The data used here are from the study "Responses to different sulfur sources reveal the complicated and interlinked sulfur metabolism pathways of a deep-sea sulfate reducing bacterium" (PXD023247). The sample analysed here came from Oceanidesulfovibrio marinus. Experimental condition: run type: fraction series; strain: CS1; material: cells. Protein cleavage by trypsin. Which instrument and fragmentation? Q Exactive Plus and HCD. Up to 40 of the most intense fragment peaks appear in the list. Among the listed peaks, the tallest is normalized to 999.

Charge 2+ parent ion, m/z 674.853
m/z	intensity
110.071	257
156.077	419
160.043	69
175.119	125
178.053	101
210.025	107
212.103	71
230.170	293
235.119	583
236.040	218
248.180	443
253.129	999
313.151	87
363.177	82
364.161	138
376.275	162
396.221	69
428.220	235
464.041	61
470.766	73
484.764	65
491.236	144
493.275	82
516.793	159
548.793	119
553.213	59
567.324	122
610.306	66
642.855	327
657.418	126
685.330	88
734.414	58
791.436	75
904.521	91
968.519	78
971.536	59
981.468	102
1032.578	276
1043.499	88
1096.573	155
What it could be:
1. [TMT6plex]-M[Oxidation]GNHLGIQPH [98%]
Mods: a TMT 6/10/11-plex tag on the N-terminus and oxidation on M1
Formula: C55[13C]4H94N17[15N]O16S
Bonds covered: 5 of 9
From protein: (Fe-S)-binding protein (DQK91_17340, A0A6P1ZEM3)
Residues: 208-217
Neutral mass: 1347.691 Da
Peptide ends: one end was not made by the enzyme
Matched peaks:
mz,ion
110.071,H immonium
156.077,y(1)
230.170,intact tag
235.119,y(2)-H2O
253.129,y(2)
363.177,y(3)-H2O
364.161,y(3)-NH3
396.221,internal GIQP
428.220,b(6)++
484.764,b(7)++
548.793,b(8)++
642.855,precursor-CH4SO++
685.330,b(4)
734.414,b(5)-CH4SO
791.436,b(6)-CH4SO
904.521,b(7)-CH4SO
968.519,b(7)
1032.578,b(8)-CH4SO
1096.573,b(8)